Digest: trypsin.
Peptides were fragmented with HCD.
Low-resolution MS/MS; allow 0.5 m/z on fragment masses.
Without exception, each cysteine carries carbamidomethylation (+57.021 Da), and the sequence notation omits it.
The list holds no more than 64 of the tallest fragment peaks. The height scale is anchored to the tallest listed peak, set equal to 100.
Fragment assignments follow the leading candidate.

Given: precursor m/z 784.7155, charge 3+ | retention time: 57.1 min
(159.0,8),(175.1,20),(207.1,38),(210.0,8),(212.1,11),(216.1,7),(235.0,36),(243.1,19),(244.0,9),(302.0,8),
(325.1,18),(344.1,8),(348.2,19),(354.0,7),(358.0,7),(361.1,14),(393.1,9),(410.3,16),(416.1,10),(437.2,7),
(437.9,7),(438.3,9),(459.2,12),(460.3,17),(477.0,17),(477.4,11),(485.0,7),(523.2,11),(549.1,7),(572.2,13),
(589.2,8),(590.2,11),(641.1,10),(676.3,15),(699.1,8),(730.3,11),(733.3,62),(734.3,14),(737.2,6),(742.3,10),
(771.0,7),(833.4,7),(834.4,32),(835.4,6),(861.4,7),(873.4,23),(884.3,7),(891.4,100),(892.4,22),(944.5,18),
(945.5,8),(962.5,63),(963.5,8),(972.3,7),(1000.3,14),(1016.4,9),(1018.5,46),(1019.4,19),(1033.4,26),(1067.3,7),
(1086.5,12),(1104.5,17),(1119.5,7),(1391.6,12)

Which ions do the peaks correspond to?
y1+ (175.1); a2+ (207.1); b2+ (235.0); y3-NH3+ (344.1); b3+ (348.2); y3+ (361.1); b4-H2O+ (459.2); y4+ (460.3); b5-H2O+ or y5-NH3+ (572.2); y5+ (589.2); b5+ (590.2); y6+ (676.3); y7+ (733.3); y7+ isotope (734.3); b7+ (833.4); y8+ (834.4); y8+ isotope (835.4); y9+ (891.4); y9+ isotope (892.4); y10-H2O+ or b8-NH3+ (944.5); y10+ (962.5); y10+ isotope (963.5); b9-H2O+ (1000.3); b9+ (1018.5); b9+ isotope (1019.4); y11+ (1033.4); y12-H2O+ (1086.5); y12+ (1104.5); b10+ (1119.5); y15+ (1391.6)

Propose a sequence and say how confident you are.
SFLEINEQGTEAAAGTGSEVSVR, 99%

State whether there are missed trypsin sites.
No missed sites.

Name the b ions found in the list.
b2, b3, b5, b7, b9 and b10.

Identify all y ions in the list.
y1, y3, y4, y5, y6, y7, y8, y9, y10, y11, y12 and y15.

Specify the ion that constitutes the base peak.
The signal at m/z 891.4 is annotated y9+: the last 9 residues (GTGSEVSVR), charge 1+.